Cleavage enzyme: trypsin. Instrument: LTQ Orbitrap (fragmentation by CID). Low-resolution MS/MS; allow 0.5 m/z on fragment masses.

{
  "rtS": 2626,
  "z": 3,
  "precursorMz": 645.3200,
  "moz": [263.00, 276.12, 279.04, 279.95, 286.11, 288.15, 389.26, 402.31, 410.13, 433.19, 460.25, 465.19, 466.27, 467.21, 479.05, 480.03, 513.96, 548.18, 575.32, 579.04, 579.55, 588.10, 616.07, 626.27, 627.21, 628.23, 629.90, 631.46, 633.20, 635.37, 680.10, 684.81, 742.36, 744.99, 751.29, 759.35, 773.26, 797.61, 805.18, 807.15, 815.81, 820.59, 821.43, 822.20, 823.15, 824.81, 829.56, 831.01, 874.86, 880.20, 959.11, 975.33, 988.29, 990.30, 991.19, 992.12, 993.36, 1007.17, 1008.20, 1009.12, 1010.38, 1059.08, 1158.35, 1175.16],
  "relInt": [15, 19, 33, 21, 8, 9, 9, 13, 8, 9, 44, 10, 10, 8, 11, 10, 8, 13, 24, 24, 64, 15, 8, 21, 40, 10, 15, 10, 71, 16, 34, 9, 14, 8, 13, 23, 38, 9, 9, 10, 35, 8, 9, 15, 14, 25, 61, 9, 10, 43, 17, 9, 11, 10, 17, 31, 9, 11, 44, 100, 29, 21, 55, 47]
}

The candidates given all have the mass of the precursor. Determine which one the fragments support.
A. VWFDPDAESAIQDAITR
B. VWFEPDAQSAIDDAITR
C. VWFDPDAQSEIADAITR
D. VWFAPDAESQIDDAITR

Result: C, VWFDPDAQSEIADAITR.

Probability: 90%
Ion assignments:
ion	m/z
b15^2+	829.56
y4	460.25
b16^2+	880.20
b5-H2O	627.21
b14^2+	773.26
b12^2+	680.10
y15^2+	824.81
y5	575.32
y7	759.35
y2	276.12
y11^2+ or b10^2+	588.10
y14^2+	751.29
b4	548.18
b5-H2O isotope	628.23
b3	433.19
y9	975.33
y3	389.26
y5^2+	288.15
b2	286.11